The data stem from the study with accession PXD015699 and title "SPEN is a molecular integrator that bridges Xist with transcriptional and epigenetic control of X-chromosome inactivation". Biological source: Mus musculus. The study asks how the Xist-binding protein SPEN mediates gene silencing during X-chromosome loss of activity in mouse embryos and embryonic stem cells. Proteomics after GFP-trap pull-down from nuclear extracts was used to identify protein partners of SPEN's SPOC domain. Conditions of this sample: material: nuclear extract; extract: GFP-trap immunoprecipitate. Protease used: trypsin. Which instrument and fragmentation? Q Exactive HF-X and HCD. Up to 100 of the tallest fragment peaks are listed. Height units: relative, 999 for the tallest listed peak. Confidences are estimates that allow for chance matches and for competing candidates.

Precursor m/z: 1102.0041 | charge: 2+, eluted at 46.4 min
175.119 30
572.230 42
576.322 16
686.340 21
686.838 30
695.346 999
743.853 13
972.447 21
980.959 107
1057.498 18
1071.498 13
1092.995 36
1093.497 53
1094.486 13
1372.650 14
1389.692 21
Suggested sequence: (+42.01)-AEPGTGSGDPAFGPGASESGTRR [60%]
Explained peaks:
mz,ion
175.12,y1
576.32,y5
686.34,y14-H2O 2+
686.84,y14-NH3 2+
695.35,y14 2+
743.85,y15-H2O 2+
972.45,y21-NH3 2+
980.96,y21 2+
1057.50,y11-NH3
1093.00,parent-H2O 2+
1093.50,parent-NH3 2+
1372.65,y14-NH3
1389.69,y14